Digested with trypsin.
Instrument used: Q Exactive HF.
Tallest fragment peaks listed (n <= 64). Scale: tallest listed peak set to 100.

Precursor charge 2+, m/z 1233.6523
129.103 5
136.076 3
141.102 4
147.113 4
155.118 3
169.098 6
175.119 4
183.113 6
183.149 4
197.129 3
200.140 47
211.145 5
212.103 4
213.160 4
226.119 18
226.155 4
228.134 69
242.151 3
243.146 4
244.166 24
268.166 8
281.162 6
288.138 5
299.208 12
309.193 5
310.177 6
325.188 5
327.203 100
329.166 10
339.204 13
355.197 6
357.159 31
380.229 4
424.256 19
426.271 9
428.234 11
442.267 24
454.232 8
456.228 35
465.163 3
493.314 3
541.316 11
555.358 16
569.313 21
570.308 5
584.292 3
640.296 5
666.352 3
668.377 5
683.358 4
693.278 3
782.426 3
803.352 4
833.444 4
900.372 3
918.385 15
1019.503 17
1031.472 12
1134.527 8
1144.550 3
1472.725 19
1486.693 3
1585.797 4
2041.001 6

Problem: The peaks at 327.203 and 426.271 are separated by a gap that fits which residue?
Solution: The gap comes to 99.068. The residue that fits is valine (V), residue mass 99.068.

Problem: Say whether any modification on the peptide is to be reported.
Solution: Yes, specifically deamidation on N14.

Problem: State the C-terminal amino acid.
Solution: Lysine (K).

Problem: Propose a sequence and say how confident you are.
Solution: NLVVPAGMVLPLQN[Deamidated]GEYDIPTPK
Probability: 0.99

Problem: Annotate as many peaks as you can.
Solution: y1 at 147.113, y2 at 244.166, y4 at 442.267, y7 at 833.444, y9 at 1019.503, y10 at 1134.527, y13 at 1472.725, y14 at 1585.797, b2 at 228.134, b3 at 327.203, b4 at 426.271, b8 at 782.426, y1-H2O at 129.103, y2-H2O at 226.155, y4-H2O at 424.256, b3-H2O at 309.193, b3-NH3 at 310.177, a2 at 200.140, a3 at 299.208, internal PA-CO at 141.102, internal PA at 169.098, internal LP-CO at 183.149, internal VP at 197.129, internal LP at 211.145, internal LV at 213.160, internal PAG at 226.119, internal LQ at 242.151, internal VPA at 268.166, internal GMV at 288.138, internal VPAG at 325.188, internal PLQ at 339.204, internal PAGM at 357.159, internal PLQN[Deamidated] at 454.232, internal PAGMV at 456.228, internal N[Deamidated]GEY at 465.163, internal PAGMVL at 569.313, internal PLQN[Deamidated]GE at 640.296, imm Y at 136.076

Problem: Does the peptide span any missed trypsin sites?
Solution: None were missed.

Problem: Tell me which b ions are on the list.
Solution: b2, b3, b4 and b8.

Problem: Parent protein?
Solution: Outer membrane protein assembly factor BamC (nlpB, B4EY77, Proteus mirabilis), residues 49 to 71.

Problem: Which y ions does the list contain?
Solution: y1, y2, y4, y7, y9, y10, y13 and y14.